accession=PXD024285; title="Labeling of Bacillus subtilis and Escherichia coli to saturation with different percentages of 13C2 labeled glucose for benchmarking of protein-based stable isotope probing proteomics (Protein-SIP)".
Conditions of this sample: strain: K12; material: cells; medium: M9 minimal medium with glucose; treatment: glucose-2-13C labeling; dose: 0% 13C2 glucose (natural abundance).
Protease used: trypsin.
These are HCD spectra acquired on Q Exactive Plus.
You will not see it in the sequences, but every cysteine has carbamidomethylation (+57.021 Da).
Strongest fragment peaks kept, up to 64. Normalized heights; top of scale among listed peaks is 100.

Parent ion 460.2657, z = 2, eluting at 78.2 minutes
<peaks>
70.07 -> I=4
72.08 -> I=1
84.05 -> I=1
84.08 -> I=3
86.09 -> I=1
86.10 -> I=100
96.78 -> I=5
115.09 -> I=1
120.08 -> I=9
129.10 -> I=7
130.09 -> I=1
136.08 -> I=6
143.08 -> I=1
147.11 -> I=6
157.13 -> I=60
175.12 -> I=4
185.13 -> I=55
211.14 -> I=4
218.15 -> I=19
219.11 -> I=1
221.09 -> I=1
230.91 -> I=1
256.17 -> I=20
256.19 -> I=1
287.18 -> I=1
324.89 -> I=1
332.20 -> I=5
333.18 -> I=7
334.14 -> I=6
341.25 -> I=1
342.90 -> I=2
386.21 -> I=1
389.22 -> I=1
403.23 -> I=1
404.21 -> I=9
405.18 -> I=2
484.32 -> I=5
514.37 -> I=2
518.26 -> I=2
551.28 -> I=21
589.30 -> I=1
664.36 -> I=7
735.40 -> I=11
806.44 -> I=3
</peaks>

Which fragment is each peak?
147.11 y1 +K; 218.15 y2 +A; 333.18 y3 +D; 404.21 y4 +A; 551.28 y5 +F; 664.36 y6 +L; 735.40 y7 +A; 806.44 y8 +A; 185.13 b2 +LA; 256.17 b3 +A; 129.10 y1-H2O; 130.09 y1-NH3; 386.21 y4-H2O; 157.13 a2; 115.09 int. AA-CO; 143.08 int. AA; 219.11 int. FA; 332.20 int. ALF; 334.14 int. FAD; 403.23 int. AALF; 405.18 int. FADA; 84.08 K-NH3 immonium; 86.10 L/I immonium; 120.08 F immonium

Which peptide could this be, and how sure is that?
1. LAALFADAK (near certain, 99%)

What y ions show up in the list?
y1, y2, y3, y4, y5, y6, y7 and y8.

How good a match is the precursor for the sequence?
Using the theoretical m/z of 460.2660, one obtains an error of -0.7 ppm.

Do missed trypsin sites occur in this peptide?
None were missed.

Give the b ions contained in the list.
b2 and b3.